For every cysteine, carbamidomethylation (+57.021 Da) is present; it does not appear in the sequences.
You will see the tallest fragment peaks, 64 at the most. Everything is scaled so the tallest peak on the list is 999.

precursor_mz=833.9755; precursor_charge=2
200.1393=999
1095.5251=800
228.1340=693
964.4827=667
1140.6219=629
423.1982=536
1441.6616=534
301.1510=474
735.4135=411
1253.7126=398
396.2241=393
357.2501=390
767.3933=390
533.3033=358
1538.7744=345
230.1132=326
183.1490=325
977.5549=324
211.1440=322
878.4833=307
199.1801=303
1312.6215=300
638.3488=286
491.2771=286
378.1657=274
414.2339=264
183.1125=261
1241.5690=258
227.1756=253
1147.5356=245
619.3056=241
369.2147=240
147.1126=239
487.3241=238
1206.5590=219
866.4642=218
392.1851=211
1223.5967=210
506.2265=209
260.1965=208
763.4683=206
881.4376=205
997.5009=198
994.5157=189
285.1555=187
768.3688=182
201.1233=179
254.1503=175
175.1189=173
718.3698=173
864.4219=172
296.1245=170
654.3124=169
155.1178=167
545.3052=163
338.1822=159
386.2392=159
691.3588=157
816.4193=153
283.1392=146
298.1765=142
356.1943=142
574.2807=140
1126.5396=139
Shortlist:
#1 GTAALIYVDYLNIIK (prob. 98%)
Molecular formula: C79H127N17O22
Theoretical neutral mass: 1665.9342 Da
Precursor mass error: +1.4 ppm
Bond coverage: 9 of 14
Ions assigned: {"y9": 1140.6219, "b4": 301.1510, "y10": 1253.7126, "b5-H2O": 396.2241, "b3": 230.1132, "y8": 977.5549, "internal-YVD": 378.1657, "b5": 414.2339, "y1": 147.1126, "y4": 487.3241, "internal-DYLN": 506.2265, "y2": 260.1965, "y6": 763.4683, "a5": 386.2392, "b4-H2O": 283.1392}
Apparently also in the isolation window: NIQADEMVEFSSGLK [z=2] - b2 228.1340, b3 356.1943, y6 638.3488, y7 767.3933, y8 866.4642, y9 997.5009, y10 1126.5396, y11 1241.5690

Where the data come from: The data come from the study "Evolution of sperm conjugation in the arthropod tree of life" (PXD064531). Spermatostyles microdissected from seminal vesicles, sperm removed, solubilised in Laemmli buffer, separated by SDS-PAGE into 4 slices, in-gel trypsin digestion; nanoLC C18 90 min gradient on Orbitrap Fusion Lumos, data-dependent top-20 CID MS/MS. Sample conditions: organism: Cuerna striata; material: spermatostyles (pooled from several males); extract: SDS-PAGE gel slice, in-gel tryptic digest; fraction: gel slice 3. Cleaved with trypsin. The mass spectrometer used for acquisition was Orbitrap Fusion Lumos.